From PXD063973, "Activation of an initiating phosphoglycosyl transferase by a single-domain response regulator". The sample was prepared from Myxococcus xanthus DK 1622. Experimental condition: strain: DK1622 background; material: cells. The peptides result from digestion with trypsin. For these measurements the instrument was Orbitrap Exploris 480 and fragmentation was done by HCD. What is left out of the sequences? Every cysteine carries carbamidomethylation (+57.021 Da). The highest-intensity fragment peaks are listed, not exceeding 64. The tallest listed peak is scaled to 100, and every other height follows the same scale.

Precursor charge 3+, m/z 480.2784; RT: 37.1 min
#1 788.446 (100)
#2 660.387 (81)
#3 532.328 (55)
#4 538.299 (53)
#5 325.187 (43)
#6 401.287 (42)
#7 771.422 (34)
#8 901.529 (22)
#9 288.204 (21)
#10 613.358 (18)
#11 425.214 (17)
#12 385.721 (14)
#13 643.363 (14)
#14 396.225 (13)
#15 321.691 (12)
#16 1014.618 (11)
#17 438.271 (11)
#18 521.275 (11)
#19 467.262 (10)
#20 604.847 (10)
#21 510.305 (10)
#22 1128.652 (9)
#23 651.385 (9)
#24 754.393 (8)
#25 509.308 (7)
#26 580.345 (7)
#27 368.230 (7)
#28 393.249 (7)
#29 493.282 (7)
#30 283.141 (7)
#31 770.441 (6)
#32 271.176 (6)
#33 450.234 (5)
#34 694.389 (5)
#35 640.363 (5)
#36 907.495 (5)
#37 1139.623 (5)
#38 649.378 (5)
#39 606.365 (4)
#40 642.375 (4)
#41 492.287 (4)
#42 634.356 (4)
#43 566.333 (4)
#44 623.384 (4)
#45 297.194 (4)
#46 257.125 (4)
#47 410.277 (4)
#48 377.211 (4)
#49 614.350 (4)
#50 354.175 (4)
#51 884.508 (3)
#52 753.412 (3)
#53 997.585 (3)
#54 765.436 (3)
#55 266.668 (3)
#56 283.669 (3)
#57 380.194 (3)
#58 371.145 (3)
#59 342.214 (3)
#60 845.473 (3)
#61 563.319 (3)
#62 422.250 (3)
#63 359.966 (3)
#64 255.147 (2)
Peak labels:
y2 288.20
y3 401.29
y4 532.33
y4^2 266.67
y5 660.39
y6 788.45
y7 901.53
y8 1014.62
y9 1128.65
y10^2 613.36
b5 425.21
b6 538.30
b7 651.39
b9 907.50
y2-NH3 271.18
y5-NH3 643.36
y6-NH3 771.42
y7-NH3 884.51
y8-NH3 997.59
y10-NH3^2 604.85
y11-NH3^2 640.36
b6-NH3 521.28
b7-NH3 634.36
a6 510.31
a7 623.38
int. QQ 257.13
int. APN 283.14
int. PNL 325.19
int. AAPN 354.18
int. APNL 396.23
int. PNLL 438.27
int. PNLLQ 566.33
int. PNLLQQ 694.39
What it could be:
  AAAPNLLQQMLLR | almost certain
Mods: none
Molecular formula: C63H111N19O17S
Calculated mass: 1437.8126 Da
Precursor mass error: +0.5 ppm
Intensity explained: 80%
Backbone bonds with an ion: 9 of 12
From protein: Pyruvate carboxylase (pyc, Q1D5L2)
Protein positions: 608-620
Residues whose order the peaks leave open: L12-R13